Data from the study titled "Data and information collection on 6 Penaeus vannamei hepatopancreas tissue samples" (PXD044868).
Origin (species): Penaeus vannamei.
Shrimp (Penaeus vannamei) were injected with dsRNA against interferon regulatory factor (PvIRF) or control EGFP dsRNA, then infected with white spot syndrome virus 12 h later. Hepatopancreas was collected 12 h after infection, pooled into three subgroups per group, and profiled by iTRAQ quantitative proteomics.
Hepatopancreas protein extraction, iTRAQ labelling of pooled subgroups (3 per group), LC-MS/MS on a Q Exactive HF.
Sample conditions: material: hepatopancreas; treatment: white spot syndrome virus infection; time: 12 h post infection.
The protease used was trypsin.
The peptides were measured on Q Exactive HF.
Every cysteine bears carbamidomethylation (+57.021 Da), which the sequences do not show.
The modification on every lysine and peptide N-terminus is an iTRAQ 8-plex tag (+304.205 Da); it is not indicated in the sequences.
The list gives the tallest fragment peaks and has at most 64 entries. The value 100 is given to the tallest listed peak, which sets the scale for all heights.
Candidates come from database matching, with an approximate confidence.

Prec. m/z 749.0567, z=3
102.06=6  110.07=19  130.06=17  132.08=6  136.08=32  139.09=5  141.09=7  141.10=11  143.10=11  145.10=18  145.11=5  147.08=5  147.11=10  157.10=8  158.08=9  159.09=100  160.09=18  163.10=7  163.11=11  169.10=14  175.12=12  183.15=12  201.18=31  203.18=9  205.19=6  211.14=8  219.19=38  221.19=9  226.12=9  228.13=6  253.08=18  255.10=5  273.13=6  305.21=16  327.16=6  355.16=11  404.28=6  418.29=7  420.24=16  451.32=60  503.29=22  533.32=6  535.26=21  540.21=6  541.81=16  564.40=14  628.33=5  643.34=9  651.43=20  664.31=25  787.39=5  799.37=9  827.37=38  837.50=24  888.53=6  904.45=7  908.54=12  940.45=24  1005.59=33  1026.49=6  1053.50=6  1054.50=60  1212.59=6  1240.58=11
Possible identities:
#1 DDEYLNWPAGESLK	confident, 99%
Chemical formula: C87[13C]14H153N23[15N]2O32 | Calculated monoisotopic mass: 2244.1524 Da | Intensity explained: 57% | Protein match: Rab GDP dissociation inhibitor (C7M84_002614, A0A3R7N6N6) | Observed mass: 2244.148 Da | Stretches of unproven order: G10-E11
Assigned peaks:
- 451.32: y1
- 564.40: y2
- 651.43: y3
- 837.50: y5
- 908.54: y6
- 1005.59: y7
- 503.29: y7++
- 420.24: b1
- 535.26: b2
- 664.31: b3
- 827.37: b4
- 940.45: b5
- 1054.50: b6
- 1240.58: b7
- 904.45: y13-H2O++
- 141.10: internal PA-CO
- 169.10: internal PA
- 226.12: internal PAG
- 228.13: internal LN
- 355.16: internal PAGE
- 102.06: imm(E)
- 136.08: imm(Y)
- 159.09: imm(W)